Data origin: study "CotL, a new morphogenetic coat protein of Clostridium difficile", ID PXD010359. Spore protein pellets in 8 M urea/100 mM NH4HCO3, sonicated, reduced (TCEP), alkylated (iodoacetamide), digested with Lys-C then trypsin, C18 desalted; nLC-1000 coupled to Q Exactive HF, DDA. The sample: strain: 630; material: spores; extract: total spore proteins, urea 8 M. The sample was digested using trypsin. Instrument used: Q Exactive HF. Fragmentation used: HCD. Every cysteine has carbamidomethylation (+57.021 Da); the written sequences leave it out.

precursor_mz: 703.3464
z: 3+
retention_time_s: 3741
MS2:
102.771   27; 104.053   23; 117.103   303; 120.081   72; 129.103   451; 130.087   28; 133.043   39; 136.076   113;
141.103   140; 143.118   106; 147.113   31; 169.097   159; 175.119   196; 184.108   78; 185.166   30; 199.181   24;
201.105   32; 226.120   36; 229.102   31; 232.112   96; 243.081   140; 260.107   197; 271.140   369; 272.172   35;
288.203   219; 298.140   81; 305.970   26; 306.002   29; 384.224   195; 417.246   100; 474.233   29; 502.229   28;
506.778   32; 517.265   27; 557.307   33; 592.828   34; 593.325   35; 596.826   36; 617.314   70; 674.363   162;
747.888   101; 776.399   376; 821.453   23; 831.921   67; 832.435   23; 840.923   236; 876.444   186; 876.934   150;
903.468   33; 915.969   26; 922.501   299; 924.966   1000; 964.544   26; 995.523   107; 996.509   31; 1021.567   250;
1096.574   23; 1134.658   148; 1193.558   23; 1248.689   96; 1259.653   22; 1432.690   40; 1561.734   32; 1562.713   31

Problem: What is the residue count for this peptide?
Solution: It has 19 residues.

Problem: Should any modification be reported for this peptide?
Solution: No.

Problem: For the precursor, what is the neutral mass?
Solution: It comes to 2107.017 Da, via (m/z − 1.00728) × 3.

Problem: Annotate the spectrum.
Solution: 175.119 (y1 +R) | 288.203 (y2 +I) | 417.246 (y3 +E) | 506.778 (y9 2+) | 557.307 (y10 2+ +T) | 592.828 (y11 2+ +A) | 674.363 (y12 2+ +Y) | 747.888 (y13 2+ +F) | 776.399 (y14 2+ +G) | 840.923 (y15 2+ +E) | 876.444 (y16 2+ +A) | 924.966 (y17 2+ +P) | 260.107 (b2 +VC) | 995.523 (y9-NH3) | 1096.574 (y10-NH3) | 831.921 (y15-H2O 2+) | 915.969 (y17-H2O 2+) | 232.112 (a2) | 141.103 (internal-PA-CO) | 169.097 (internal-PA) | 298.140 (internal-PAE) | 502.229 (internal-PAEGF) | 120.081 (Imm-F) | 133.043 (Imm-C(cam)) | 136.076 (Imm-Y) | 593.325 (y11 2+ iso1)

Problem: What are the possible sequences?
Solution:
1. VCPAEGFYATPGLGRDEIR (0.99)

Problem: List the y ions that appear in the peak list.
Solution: y1, y2, y3, y9, y10, y11, y12, y13, y14, y15, y16 and y17.